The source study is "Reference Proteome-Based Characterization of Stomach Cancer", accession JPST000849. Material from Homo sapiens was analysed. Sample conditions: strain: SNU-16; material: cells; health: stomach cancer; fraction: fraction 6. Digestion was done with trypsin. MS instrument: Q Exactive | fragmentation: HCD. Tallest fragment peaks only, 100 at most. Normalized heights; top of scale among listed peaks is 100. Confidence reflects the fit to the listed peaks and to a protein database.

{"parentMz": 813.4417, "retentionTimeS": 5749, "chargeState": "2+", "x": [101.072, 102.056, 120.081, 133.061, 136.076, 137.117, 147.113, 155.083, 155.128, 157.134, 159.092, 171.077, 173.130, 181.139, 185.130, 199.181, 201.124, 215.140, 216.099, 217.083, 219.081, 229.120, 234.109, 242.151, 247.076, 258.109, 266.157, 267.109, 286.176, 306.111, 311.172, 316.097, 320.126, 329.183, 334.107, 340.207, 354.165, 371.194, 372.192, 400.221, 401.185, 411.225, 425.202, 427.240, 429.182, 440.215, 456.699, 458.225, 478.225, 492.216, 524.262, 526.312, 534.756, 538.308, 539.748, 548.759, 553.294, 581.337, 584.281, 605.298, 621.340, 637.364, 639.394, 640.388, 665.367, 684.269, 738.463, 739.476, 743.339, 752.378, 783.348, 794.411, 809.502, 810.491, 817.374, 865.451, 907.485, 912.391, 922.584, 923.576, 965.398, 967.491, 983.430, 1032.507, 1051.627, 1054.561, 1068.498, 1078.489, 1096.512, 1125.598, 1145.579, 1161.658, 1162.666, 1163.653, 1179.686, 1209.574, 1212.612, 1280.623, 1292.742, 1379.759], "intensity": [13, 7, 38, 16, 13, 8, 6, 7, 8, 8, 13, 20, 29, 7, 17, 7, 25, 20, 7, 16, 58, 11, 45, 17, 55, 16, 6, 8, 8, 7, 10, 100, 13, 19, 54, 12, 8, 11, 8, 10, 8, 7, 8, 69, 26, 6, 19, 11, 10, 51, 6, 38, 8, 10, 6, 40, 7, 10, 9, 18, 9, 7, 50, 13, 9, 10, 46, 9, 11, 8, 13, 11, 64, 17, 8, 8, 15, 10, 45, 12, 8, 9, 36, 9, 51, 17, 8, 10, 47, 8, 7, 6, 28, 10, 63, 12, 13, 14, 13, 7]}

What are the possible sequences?
DMSIQELAVLVSGQK(+8) (confidence 0.99)

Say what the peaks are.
[(101.072, "Q immonium"), (102.056, "E immonium"), (137.117, "y1-H2O+"), (155.128, "y1+"), (157.134, "int LA-CO"), (173.130, "int SI-CO"), (185.130, "int LA"), (201.124, "int SI"), (219.081, "a2+"), (242.151, "int IQ"), (247.076, "b2+"), (258.109, "int QE"), (266.157, "y2-NH3+"), (306.111, "a3+"), (311.172, "int SIQ-H2O"), (316.097, "b3-H2O+"), (329.183, "int SIQ"), (334.107, "b3+"), (340.207, "y3+"), (371.194, "int IQE"), (427.240, "y4+"), (429.182, "b4-H2O+"), (458.225, "int SIQE"), (526.312, "y5+"), (581.337, "y11-H2O++"), (639.394, "y6+"), (738.463, "y7+"), (809.502, "y8+"), (817.374, "b7+"), (922.584, "y9+"), (1051.627, "y10+"), (1162.666, "y11-NH3+"), (1179.686, "y11+")]